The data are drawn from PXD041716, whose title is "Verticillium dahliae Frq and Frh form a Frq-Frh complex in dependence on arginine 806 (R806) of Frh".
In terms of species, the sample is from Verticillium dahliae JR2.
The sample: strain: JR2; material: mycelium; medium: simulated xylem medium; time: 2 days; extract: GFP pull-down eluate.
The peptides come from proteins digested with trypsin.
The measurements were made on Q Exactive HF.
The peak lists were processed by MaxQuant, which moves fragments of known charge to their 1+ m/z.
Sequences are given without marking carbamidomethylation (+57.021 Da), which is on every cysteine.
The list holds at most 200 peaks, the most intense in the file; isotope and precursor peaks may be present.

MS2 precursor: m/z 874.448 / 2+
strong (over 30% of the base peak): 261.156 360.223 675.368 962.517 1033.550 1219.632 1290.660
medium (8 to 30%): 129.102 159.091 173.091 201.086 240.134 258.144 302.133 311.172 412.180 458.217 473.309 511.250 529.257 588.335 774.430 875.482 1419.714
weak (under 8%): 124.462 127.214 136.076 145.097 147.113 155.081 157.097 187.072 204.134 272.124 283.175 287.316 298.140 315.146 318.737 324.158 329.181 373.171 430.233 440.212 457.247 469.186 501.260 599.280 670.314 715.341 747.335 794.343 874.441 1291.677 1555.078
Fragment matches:
1033.550,y11
1219.632,y12
962.517,y10
261.156,y3
360.223,y4
675.368,y7
1290.660,y13
311.172,b4-H2O
240.134,b3-H2O
129.102,a2
511.250,b6-H2O
302.133,int(TAE)
529.257,b6
258.144,b3
173.091,int(TA)
159.091,imm(W)
473.309,y5
1419.714,y14
201.086,int(AE)
588.335,y6
774.430,y8
329.181,b4
440.212,b5-H2O
373.171,int(TAEA)
874.441,precursor 2+
147.113,y1
272.124,int(AEA)
715.341,b7
204.134,y2
155.081,int(TA-H2O)
157.097,b2
145.097,int(TA-CO)
Plausible peptides:
1. GVTAEAWASTVSDIVGGK, probability 99%
PTMs: none
Chemical formula: C76H122N20O27
Calculated monoisotopic mass: 1746.8788 Da
Share of listed intensity explained: 82%
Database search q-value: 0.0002
Order not fixed by the main ion series: G1-V2, S9-T10